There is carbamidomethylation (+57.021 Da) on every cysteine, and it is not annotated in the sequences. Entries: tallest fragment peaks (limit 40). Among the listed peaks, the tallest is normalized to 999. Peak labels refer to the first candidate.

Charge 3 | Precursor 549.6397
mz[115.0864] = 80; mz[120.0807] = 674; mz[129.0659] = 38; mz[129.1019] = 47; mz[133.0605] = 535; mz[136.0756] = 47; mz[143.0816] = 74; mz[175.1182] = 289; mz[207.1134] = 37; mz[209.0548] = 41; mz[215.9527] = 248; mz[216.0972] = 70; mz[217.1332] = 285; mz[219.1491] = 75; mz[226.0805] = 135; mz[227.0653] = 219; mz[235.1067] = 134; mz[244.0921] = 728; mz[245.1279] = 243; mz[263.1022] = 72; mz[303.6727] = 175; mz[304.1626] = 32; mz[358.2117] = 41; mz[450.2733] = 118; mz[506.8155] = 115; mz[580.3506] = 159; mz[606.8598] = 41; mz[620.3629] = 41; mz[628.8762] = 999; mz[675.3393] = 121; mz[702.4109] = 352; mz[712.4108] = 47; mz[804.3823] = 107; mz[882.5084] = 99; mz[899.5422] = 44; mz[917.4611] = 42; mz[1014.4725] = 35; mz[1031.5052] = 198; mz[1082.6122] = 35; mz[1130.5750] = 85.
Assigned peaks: {"120.0807": "F immonium", "175.1182": "y1", "216.0972": "a2", "217.1332": "int. FP-CO", "226.0805": "b2-H2O", "227.0653": "b2-NH3", "244.0921": "b2", "245.1279": "int. FP", "358.2117": "int. PFL", "450.2733": "y8++", "506.8155": "y9++", "580.3506": "y10++", "620.3629": "y11-NH3++", "628.8762": "y11++", "702.4109": "y12++", "712.4108": "y6-NH3", "882.5084": "y8-NH3", "899.5422": "y8"}
Possible sequences: {"DQFPFLGLSTPLRR": 0.90}
PTMs: none
Monoisotopic mass: 1645.8940 Da
Precursor error: +2.0 ppm
Intensity explained: 67%
Bond coverage: 6 of 13
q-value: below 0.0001
Protein: DNA alkylation repair protein (IGS65_007955, A0AAX1K566)
Location: 38-51
Precursor neutral mass: 1645.897 Da
Stretches of unproven order: D1-Q2, G7-R13
Another precursor seems to contribute: AAIDFLNSSFVNLENKEER, 4+, precursor 549.78. Ions: b2 143.0816, y2 304.1626, y5 675.3393, y6 804.3823, y7 917.4611, y8 1031.5052, y9 1130.5750

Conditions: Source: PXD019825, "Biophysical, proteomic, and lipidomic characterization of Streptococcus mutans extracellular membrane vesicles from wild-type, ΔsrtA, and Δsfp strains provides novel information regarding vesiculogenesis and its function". Sampled organism(s): Streptococcus mutans serotype C. enzyme=trypsin. MS used: Q Exactive HF.